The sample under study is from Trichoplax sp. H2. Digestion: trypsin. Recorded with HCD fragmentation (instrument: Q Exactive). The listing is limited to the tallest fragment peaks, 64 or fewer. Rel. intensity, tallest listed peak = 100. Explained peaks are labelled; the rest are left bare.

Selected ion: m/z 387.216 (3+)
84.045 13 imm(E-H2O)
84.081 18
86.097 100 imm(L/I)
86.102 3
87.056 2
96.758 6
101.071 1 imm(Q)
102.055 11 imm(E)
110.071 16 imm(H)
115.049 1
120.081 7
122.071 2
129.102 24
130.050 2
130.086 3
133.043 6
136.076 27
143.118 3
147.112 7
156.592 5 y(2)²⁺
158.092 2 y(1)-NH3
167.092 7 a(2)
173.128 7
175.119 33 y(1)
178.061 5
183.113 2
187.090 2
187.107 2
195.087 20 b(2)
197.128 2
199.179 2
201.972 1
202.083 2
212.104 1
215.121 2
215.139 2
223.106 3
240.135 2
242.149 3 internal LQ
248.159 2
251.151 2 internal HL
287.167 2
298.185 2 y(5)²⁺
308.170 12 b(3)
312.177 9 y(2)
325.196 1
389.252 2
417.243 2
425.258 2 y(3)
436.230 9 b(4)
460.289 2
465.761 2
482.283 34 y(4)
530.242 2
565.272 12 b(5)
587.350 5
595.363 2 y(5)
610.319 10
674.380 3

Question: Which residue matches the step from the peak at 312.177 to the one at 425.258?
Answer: The spacing comes out at 113.081. That corresponds to leucine or isoleucine (L/I), residue mass 113.084.

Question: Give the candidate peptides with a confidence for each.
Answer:
* GHLQEIGLHR	99%

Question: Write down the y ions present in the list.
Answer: y1, y2, y3, y4 and y5.

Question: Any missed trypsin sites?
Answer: It has none.

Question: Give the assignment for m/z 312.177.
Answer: m/z 312.177 is assigned as y(2), that is, the last 2 residues (HR), charge 1+.

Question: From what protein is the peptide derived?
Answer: JmjC domain-containing protein (TRIADDRAFT_57499, B3RZL4, Trichoplax adhaerens), residues 31 to 40.